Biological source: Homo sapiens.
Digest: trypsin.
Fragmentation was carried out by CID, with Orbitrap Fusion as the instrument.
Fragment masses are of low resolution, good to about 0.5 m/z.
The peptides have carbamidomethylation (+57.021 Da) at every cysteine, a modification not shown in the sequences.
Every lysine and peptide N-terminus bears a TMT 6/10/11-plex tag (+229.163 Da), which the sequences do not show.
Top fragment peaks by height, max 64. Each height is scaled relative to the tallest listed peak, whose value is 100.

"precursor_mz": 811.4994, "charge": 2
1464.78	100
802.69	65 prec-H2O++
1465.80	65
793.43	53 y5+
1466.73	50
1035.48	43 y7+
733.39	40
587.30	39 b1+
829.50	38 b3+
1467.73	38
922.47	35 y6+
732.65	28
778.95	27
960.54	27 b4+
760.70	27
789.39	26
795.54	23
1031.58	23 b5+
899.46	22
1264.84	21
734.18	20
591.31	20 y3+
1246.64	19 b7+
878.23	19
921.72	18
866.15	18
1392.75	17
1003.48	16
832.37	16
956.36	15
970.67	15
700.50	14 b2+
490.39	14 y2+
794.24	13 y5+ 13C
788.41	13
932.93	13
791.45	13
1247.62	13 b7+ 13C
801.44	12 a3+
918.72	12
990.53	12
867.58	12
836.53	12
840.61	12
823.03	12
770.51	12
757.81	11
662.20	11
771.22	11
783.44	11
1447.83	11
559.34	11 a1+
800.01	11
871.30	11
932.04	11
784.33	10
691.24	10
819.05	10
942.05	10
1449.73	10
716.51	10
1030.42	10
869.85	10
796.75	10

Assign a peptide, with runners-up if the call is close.
1) KLEMATNK: 99%

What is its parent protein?
Switch-associated protein 70 (SWAP70, Q9UH65), residues 523 to 530.

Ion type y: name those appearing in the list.
y2, y3, y5, y6 and y7.

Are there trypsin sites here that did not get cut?
1 altogether: after K1.